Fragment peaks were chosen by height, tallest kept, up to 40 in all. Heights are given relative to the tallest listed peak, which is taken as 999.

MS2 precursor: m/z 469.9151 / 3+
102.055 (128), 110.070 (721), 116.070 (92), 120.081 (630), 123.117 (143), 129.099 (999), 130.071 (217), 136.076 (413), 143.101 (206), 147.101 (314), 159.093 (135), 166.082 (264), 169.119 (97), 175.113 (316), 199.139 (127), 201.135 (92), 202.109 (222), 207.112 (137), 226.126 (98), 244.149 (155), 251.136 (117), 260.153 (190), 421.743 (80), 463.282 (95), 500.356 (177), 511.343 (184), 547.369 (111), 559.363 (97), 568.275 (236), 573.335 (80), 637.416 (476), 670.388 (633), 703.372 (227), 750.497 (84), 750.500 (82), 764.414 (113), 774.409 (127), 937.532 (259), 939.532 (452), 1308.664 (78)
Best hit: VM[Oxidation]ESFKPGDIIR - strong, 90%
Formula: C62H102N16O19S; Calculated mass: 1406.7228 Da; Error: +0.5 ppm; Intensity explained: 16%; Bond coverage: 3 of 11; Neutral mass: 1406.723 Da; Order taken from the database: M2-K6, G8-R12
Peak labels: y5+ (573.335); y6+ (670.388); y11+ (1308.664); imm(E) (102.055); imm(F) (120.081)

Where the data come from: Enzyme: trypsin.